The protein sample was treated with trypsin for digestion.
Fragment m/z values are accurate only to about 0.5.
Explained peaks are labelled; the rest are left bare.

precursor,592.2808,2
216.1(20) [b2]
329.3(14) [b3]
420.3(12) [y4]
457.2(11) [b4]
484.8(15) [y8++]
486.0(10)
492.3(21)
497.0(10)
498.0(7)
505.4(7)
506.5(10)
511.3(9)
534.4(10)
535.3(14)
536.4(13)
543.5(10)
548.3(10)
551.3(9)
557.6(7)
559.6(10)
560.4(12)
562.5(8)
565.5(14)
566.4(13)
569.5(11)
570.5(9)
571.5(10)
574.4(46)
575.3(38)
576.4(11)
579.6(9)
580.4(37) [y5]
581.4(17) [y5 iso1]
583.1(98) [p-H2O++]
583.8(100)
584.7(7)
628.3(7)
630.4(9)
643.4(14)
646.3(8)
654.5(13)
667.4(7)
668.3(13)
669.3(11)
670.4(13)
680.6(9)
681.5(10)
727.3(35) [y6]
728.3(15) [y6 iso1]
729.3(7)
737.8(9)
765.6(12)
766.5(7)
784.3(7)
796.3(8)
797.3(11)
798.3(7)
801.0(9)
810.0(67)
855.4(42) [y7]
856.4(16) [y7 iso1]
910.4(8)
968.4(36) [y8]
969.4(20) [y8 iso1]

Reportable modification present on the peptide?
Yes. Modification(s): carbamidomethylation on C6.

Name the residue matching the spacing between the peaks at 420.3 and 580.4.
The difference is 160.1, which corresponds to cysteine (C) with carbamidomethylation, residue mass 160.0.

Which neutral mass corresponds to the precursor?
That works out to 1182.547 Da: (m/z − 1.00728) × 2.

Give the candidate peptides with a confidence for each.
* SQIQFC(+57.02)GSTR (confident)

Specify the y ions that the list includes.
y4, y5, y6, y7 and y8.

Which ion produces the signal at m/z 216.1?
The identity of the m/z 216.1 peak is b2: the first 2 residues (SQ), charge 1+.